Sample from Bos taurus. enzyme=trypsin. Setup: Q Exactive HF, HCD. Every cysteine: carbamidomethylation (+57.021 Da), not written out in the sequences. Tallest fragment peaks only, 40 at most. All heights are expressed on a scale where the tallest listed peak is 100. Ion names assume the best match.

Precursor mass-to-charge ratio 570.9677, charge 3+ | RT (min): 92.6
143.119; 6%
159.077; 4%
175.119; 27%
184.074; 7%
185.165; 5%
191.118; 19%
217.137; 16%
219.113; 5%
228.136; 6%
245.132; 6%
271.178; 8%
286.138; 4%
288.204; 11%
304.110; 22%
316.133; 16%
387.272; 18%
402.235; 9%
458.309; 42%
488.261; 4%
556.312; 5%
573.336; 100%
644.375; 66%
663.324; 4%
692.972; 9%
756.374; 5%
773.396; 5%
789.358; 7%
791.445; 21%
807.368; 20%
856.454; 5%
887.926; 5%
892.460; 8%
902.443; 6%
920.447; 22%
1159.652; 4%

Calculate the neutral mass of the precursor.
With 1.00728 as the proton mass, (m/z − 1.00728) × 3 = 1709.881 Da.

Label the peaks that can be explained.
175.119 [y1 +R], 288.204 [y2 +L], 387.272 [y3 +V], 458.309 [y4 +A], 573.336 [y5 +N(deam)], 644.375 [y6 +A], 791.445 [y7 +F], 245.132 [b2 +FP], 663.324 [b6], 807.368 [b8 +SG], 920.447 [b9 +L], 271.178 [y2-NH3], 556.312 [y5-NH3], 789.358 [b8-H2O], 856.454 [b9-CH4SO], 902.443 [b9-H2O], 217.137 [a2], 892.460 [a9], 191.118 [int FA-CO], 219.113 [int FA], 286.138 [int N(deam)AV], 316.133 [int PAM(ox)]

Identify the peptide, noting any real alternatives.
* FPAM(ox)SLSGLFAN(deam)AVLR (prob. 85%)
* FP(ox)AMSLSGLFAN(deam)AVLR (prob. 10%)